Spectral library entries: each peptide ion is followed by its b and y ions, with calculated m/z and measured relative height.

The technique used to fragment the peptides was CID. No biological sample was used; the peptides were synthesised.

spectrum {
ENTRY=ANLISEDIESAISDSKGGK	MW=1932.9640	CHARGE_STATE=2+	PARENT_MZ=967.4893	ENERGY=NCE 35
m/z 299.1714 intensité 14 b3
m/z 389.2507 intensité 5 y4
m/z 412.2554 intensité 8 b4
m/z 431.7351 intensité 3 y9++
m/z 475.2511 intensité 4 y10++
m/z 476.2827 intensité 39 y5
m/z 499.2875 intensité 7 b5
m/z 591.3097 intensité 13 y6
m/z 596.3144 intensité 4 y12++
m/z 628.3301 intensité 6 b6
m/z 653.8279 intensité 4 y13++
m/z 678.3417 intensité 65 y7
m/z 718.3492 intensité 4 y14++
m/z 743.3570 intensité 13 b7
m/z 761.8652 intensité 13 y15++
m/z 791.4258 intensité 42 y8
m/z 818.4072 intensité 21 y16++
m/z 837.4150 intensité 4 b16++
m/z 856.4411 intensité 12 b8
m/z 862.4629 intensité 30 y9
m/z 865.9258 intensité 3 b17++
m/z 874.9493 intensité 29 y17++
m/z 894.4365 intensité 5 b18++
m/z 931.9707 intensité 13 y18++
m/z 949.4949 intensité 100 y10
m/z 985.4836 intensité 9 b9
m/z 1072.5157 intensité 8 b10
m/z 1078.5375 intensité 66 y11
m/z 1143.5529 intensité 9 b11
m/z 1191.6216 intensité 47 y12
m/z 1256.6368 intensité 17 b12
m/z 1306.6486 intensité 41 y13
m/z 1343.6689 intensité 4 b13
m/z 1435.6910 intensité 24 y14
m/z 1458.6958 intensité 7 b14
m/z 1522.7231 intensité 72 y15
m/z 1545.7279 intensité 3 b15
m/z 1635.8071 intensité 4 y16
m/z 1673.8229 intensité 6 b16
m/z 1730.8444 intensité 1 b17
m/z 1748.8912 intensité 2 y17
m/z 1787.8657 intensité 1 b18
}

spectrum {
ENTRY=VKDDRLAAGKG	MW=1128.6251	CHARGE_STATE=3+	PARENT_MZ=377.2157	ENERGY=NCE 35
m/z 228.1707 intensité 5 b2
m/z 307.6665 intensité 1 b5++
m/z 332.1928 intensité 2 y4
m/z 336.7112 intensité 6 y7++
m/z 343.1976 intensité 8 b3
m/z 394.2247 intensité 19 y8++
m/z 399.7271 intensité 2 b7++
m/z 435.2456 intensité 2 b8++
m/z 451.7382 intensité 100 y9++
m/z 458.2245 intensité 1 b4
m/z 463.7563 intensité 7 b9++
m/z 516.3140 intensité 35 y6
m/z 527.8038 intensité 2 b10++
}

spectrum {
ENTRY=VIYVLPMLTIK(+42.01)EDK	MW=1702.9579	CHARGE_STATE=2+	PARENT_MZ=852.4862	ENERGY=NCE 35
m/z 376.2231 intensité 17 b3
m/z 391.1823 intensité 2 y3
m/z 444.7555 intensité 2 y7++
m/z 475.2915 intensité 26 b4
m/z 558.8021 intensité 2 y9++
m/z 561.2878 intensité 6 y4
m/z 588.3755 intensité 33 b5
m/z 615.3441 intensité 3 y10++
m/z 674.3719 intensité 3 y5
m/z 685.4283 intensité 1 b6
m/z 746.4100 intensité 15 y12++
m/z 775.4196 intensité 8 y6
m/z 816.4688 intensité 2 b7
m/z 888.5037 intensité 3 y7
m/z 929.5529 intensité 6 b8
m/z 1019.5442 intensité 2 y8
m/z 1030.6006 intensité 2 b9
m/z 1116.5969 intensité 100 y9
m/z 1143.6846 intensité 1 b10
m/z 1229.6810 intensité 24 y10
m/z 1313.7902 intensité 3 b11
m/z 1328.7494 intensité 7 y11
m/z 1491.8127 intensité 4 y12
}

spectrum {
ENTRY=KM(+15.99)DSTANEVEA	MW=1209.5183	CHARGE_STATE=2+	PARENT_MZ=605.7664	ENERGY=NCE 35
m/z 219.0975 intensité 8 y2
m/z 318.1660 intensité 5 y3
m/z 391.1646 intensité 1 b3
m/z 447.2086 intensité 12 y4
m/z 478.1966 intensité 4 b4
m/z 496.7213 intensité 26 b9++
m/z 561.2515 intensité 100 y5
m/z 579.2443 intensité 7 b5
m/z 632.2886 intensité 3 y6
m/z 650.2814 intensité 8 b6
m/z 733.3363 intensité 2 y7
m/z 764.3243 intensité 6 b7
m/z 893.3669 intensité 20 b8
m/z 992.4354 intensité 52 b9
}

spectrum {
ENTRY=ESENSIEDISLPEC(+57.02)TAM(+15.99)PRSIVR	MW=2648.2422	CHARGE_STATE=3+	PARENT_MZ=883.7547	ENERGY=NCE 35
m/z 364.2323 intensité 3 y6++
m/z 523.7924 intensité 1 y9++
m/z 547.1995 intensité 2 b5
m/z 603.8077 intensité 2 y10++
m/z 660.2835 intensité 3 b6
m/z 668.3290 intensité 1 y11++
m/z 716.8554 intensité 99 y12++
m/z 773.3975 intensité 34 y13++
m/z 789.3261 intensité 2 b7
m/z 816.9135 intensité 97 y14++
m/z 873.4555 intensité 17 y15++
m/z 874.4927 intensité 10 y7
m/z 904.3530 intensité 1 b8
m/z 930.9689 intensité 33 y16++
m/z 995.4902 intensité 100 y17++
m/z 1017.4371 intensité 6 b9
m/z 1052.0322 intensité 26 y18++
m/z 1088.4802 intensité 1 b19++
m/z 1095.5483 intensité 17 y19++
m/z 1104.4691 intensité 2 b10
m/z 1152.5697 intensité 12 y20++
m/z 1217.5532 intensité 7 b11
}